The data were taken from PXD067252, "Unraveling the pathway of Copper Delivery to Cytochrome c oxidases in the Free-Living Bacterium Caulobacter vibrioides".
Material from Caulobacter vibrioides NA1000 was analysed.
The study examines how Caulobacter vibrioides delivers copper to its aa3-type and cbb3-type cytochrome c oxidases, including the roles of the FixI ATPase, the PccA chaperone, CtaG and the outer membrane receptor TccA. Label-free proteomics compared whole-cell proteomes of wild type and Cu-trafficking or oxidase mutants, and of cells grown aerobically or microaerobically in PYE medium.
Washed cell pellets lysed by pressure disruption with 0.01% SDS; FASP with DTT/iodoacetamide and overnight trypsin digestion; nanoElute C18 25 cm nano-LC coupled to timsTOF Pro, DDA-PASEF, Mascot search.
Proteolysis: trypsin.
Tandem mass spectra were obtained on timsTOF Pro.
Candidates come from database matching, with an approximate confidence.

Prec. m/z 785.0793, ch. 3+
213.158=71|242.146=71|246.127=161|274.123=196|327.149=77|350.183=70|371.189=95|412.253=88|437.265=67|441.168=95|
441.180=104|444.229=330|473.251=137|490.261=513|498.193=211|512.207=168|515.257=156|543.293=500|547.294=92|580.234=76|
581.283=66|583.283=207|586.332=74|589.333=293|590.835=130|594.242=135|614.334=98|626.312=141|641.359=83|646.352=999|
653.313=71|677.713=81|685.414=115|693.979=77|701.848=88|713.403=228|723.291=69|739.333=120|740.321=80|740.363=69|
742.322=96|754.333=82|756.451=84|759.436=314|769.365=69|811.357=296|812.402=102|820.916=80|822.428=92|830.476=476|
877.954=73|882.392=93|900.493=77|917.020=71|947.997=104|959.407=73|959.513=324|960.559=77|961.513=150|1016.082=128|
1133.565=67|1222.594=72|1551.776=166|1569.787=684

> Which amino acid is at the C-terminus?
R = arginine.

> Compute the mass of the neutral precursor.
2352.216 Da, where the mass equals 3 times (m/z − 1.00728).

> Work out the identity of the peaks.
{"internal-IV": 213.158, "a(2)": 246.127, "b(2)": 274.123, "b(4)": 444.229, "y(4)": 490.261, "internal-PNNDG": 498.193, "b(5)": 543.293, "y(5)": 589.333, "y(6)": 646.352, "b(7)": 713.403, "y(7)": 759.436, "y(16)-17^2+": 812.402, "y(16)^2+": 820.916, "y(8)": 830.476, "y(9)": 959.513, "y(15)-18": 1551.776, "y(15)": 1569.787}

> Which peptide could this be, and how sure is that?
C[Carbamidomethyl]IVAVGIAPNNDGLEALGVSLDR
Certainty: 99%

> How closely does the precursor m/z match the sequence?
Referenced to the computed m/z of 785.0775, the error is +2.3 ppm.

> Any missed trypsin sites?
Missed sites: 0.

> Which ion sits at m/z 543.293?
The ion at m/z 543.293 is b(5), corresponding to the first 5 residues (CIVAV), charge 1+.

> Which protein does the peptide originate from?
Dihydrolipoyl dehydrogenase (CCNA_01805, A0A0H3C955), residues 270 to 292.